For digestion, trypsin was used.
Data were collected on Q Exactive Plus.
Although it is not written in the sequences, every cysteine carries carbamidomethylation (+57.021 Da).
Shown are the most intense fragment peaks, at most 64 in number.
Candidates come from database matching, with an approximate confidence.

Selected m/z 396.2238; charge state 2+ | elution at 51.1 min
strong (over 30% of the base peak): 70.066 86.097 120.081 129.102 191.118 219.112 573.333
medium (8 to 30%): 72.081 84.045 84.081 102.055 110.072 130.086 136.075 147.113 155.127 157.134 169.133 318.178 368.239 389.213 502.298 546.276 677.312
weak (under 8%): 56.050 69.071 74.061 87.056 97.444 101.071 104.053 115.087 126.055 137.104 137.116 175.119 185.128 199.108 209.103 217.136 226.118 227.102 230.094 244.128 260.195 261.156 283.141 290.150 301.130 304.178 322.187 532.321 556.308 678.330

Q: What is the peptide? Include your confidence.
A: AFALAGNK
Confidence: 0.99

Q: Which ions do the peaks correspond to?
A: 84.081 [imm. K-17], 86.097 [imm. L/I], 87.056 [imm. N], 120.081 [imm. F], 129.102 [y1-18], 130.086 [y1-17], 147.113 [y1], 157.134 [AL-28 internal], 185.128 [AL internal], 191.118 [a2], 219.112 [b2], 244.128 [y2-17], 261.156 [y2], 290.150 [b3], 318.178 [y3], 389.213 [y4], 502.298 [y5], 556.308 [y6-17], 573.333 [y6]

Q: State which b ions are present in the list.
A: b2 and b3.

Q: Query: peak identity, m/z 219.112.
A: m/z 219.112 corresponds to b2, i.e. the first 2 residues (AF), charge 1+.